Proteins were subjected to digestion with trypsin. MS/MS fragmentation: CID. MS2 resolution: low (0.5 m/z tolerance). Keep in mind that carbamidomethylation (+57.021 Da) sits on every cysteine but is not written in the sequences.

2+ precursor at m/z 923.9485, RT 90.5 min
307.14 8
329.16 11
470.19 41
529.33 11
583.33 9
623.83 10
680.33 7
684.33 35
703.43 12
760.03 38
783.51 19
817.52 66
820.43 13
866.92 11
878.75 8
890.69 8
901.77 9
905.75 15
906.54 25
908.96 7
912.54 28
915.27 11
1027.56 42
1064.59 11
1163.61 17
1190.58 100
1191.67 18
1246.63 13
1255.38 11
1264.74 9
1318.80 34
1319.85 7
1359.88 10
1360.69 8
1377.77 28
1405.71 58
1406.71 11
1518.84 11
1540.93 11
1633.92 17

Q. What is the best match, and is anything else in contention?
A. NVDLSKYDEVTIYCK [secure, 99%]

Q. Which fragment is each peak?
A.
307.14 y2
329.16 b3
470.19 y3
529.33 b5
583.33 y4
680.33 b12-18^2
684.33 y5
703.43 y11^2
760.03 y12^2
783.51 y6
817.52 y13^2
820.43 b7
866.92 y14^2
912.54 y7
915.27 precursor-18^2
1027.56 y8
1064.59 b9
1163.61 b10
1190.58 y9
1191.67 y9 M+1
1246.63 b11-18
1264.74 b11
1318.80 y10
1319.85 y10 M+1
1359.88 b12-18
1377.77 b12
1405.71 y11
1406.71 y11 M+1
1518.84 y12
1540.93 b13
1633.92 y13

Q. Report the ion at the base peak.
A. The ion y9 gives the peak at m/z 1190.58; it corresponds to the last 9 residues (YDEVTIYCK), charge 1+.

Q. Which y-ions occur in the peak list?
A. y2, y3, y4, y5, y6, y7, y8, y9, y10, y11, y12, y13 and y14.